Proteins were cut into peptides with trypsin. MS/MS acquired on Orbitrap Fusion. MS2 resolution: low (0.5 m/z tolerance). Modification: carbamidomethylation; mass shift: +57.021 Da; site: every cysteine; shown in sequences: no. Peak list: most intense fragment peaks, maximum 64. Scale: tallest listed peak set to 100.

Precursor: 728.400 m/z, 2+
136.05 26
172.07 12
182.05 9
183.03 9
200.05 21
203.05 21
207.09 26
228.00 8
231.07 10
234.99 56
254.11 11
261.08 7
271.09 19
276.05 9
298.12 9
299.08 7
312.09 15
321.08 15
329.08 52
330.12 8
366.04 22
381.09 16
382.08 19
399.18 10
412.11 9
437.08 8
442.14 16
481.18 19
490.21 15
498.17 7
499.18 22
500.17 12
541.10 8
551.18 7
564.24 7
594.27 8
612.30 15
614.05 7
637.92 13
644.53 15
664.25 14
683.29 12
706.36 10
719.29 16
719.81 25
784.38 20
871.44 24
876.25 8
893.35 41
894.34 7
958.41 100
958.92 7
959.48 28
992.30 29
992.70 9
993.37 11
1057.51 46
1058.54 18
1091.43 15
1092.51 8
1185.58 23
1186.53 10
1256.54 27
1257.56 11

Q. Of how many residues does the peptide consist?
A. The peptide has 15 residues.

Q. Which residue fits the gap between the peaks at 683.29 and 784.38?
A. Measured gap 101.09 versus residue mass 101.05: a match to threonine (T).

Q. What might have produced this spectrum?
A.
#1 QAAQVSSTALGLPGR	high, 99%

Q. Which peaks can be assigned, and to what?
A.
m/z 172.07: a2
m/z 182.05: b2-H2O
m/z 183.03: b2-NH3
m/z 200.05: b2
m/z 254.11: b3-NH3
m/z 271.09: b3
m/z 312.09: y3-NH3
m/z 329.08: y3
m/z 381.09: b4-H2O
m/z 382.08: b4-NH3
m/z 399.18: b4
m/z 442.14: y4
m/z 481.18: b5-NH3 or y5-H2O
m/z 498.17: b5
m/z 499.18: y5
m/z 594.27: y6-H2O
m/z 612.30: y6
m/z 664.25: y14 2+
m/z 683.29: y7
m/z 719.29: prec-H2O 2+
m/z 784.38: y8
m/z 871.44: y9
m/z 958.41: y10
m/z 1057.51: y11
m/z 1058.54: y11 M+1
m/z 1185.58: y12
m/z 1186.53: y12 M+1
m/z 1256.54: y13
m/z 1257.56: y13 M+1

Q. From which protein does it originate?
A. ABC-1 (Tery_3425, Q10Z03), residues 460 to 474.

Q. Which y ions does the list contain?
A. y3, y4, y5, y6, y7, y8, y9, y10, y11, y12, y13 and y14.